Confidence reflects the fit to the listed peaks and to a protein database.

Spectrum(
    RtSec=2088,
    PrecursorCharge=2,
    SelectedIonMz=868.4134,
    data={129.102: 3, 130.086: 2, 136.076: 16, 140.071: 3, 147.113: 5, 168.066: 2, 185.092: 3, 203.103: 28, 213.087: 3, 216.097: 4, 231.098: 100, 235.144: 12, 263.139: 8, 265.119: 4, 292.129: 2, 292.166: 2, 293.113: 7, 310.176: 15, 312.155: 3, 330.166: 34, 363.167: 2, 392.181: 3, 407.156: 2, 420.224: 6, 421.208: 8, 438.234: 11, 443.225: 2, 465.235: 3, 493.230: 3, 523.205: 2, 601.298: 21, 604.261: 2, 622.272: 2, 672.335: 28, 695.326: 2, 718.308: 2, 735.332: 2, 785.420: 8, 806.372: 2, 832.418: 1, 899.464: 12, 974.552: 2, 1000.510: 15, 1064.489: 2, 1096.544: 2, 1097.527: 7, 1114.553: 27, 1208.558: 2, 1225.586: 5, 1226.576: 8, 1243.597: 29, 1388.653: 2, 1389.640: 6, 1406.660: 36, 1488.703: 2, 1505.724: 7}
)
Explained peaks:
  231.098 b2
  1406.660 y11
  330.166 b3
  1243.597 y10
  203.103 a2
  672.335 y5
  1114.553 y9
  601.298 y4
  136.076 immonium Y
  1000.510 y8
  310.176 y2
  235.144 int(VY-28)
  899.464 y7
  438.234 y3
  785.420 y6
  1226.576 y10-17
  421.208 y3-17
  263.139 int(VY)
  1505.724 y12
  293.113 int(YE)
  1097.527 y9-17
  1389.640 y11-17
  420.224 y3-18
  147.113 y1
  1225.586 y10-18
  265.119 int(YE-28)
  216.097 int(NT)
  493.230 b4
  129.102 y1-18
  465.235 a4
  392.181 int(EVY)
  312.155 b3-18
  213.087 b2-18
  1388.653 y11-18
  292.129 int(YQ)
  407.156 int(YEN)
  695.326 y11-17^2
  1064.489 b9
  130.086 y1-17
  1488.703 y12-17
  718.308 b6-18
  622.272 b5
  363.167 int(AYQ)
  443.225 int(NTNI)
  292.166 y2-18
  1096.544 y9-18
  604.261 b5-18
Best hit: TEVYENTNIAYQYK - 99%
Theoretical neutral mass: 1734.8101 Da | Share of listed intensity explained: 97% | Cleavages seen: 12 of 13 | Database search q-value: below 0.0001 | Protein: Conjugal transfer protein TrbJ (trbJ, Q7WWX9) | Residues whose order the peaks leave open: T1-E2

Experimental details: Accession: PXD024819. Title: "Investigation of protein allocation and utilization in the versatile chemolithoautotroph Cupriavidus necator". Taxonomy: Cupriavidus necator H16. Recorded for this sample: strain: H16 (DSM 428); genome: GCA_000009285.2; material: whole cells; setting: chemostat steady state; medium: minimal medium, ammonium limitation (fructose carbon source); dilution rate: 0.25 per hour. The peptides come from proteins digested with trypsin. Run on Q Exactive HF, fragmented with HCD.